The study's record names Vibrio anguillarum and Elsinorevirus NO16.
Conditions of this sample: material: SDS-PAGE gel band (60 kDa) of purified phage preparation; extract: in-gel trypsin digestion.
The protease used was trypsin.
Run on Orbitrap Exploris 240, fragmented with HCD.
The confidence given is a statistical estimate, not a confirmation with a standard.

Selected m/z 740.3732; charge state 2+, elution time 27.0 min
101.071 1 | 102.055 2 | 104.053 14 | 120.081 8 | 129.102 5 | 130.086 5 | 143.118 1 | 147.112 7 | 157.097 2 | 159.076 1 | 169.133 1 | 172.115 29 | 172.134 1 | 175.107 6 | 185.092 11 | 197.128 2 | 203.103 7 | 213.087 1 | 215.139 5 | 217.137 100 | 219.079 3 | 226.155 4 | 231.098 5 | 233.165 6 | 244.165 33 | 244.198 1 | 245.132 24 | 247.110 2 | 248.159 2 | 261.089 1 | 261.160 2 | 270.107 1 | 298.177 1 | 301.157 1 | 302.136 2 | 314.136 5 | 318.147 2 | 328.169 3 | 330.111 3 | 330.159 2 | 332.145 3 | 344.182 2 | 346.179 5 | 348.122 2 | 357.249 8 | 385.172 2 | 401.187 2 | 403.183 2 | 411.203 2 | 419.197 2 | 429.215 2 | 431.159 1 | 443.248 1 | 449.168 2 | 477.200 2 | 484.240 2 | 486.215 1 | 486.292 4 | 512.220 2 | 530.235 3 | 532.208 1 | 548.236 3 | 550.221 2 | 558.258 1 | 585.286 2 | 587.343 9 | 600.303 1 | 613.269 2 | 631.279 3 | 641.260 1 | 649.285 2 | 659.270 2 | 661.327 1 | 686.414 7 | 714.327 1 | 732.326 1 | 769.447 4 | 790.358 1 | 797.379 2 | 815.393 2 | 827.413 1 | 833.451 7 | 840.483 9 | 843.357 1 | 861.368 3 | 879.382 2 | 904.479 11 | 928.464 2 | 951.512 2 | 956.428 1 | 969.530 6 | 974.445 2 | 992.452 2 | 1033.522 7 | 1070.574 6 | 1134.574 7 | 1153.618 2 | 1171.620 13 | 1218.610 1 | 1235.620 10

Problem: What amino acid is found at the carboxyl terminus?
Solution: Lysine (K).

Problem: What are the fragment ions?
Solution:
m/z 147.112: y1
m/z 244.165: y2
m/z 357.249: y3
m/z 486.292: y4
m/z 587.343: y5
m/z 686.414: y6
m/z 833.451: y7
m/z 904.479: y8
m/z 1033.522: y9
m/z 1134.574: y10
m/z 1235.620: y11
m/z 245.132: b2
m/z 346.179: b3
m/z 129.102: y1-H2O
m/z 130.086: y1-NH3
m/z 226.155: y2-H2O
m/z 769.447: y7-CH4SO
m/z 840.483: y8-CH4SO
m/z 969.530: y9-CH4SO
m/z 1070.574: y10-CH4SO
m/z 1171.620: y11-CH4SO
m/z 328.169: b3-H2O
m/z 429.215: b4-H2O
m/z 558.258: b5-H2O
m/z 217.137: a2
m/z 175.107: internal-TT-CO
m/z 185.092: internal-TT-H2O
m/z 197.128: internal-IT-H2O
m/z 203.103: internal-TT
m/z 213.087: internal-TE-H2O
m/z 215.139: internal-IT
m/z 219.079: internal-AM(+15.99)
m/z 231.098: internal-TE
m/z 247.110: internal-M(+15.99)V
m/z 302.136: internal-TEA
m/z 314.136: internal-TTE-H2O
m/z 318.147: internal-AM(+15.99)V
m/z 330.111: internal-EAM(+15.99)-H2O
m/z 332.145: internal-TTE
m/z 344.182: internal-TEL
m/z 348.122: internal-EAM(+15.99)
m/z 403.183: internal-TTEA
m/z 419.197: internal-AM(+15.99)VT
m/z 443.248: internal-VTEL
m/z 449.168: internal-TEAM(+15.99)
m/z 477.200: internal-M(+15.99)VTE
m/z 102.055: immonium E
m/z 104.053: immonium M

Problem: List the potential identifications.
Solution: MITTEAM(+15.99)VTELPK
Match confidence: 0.99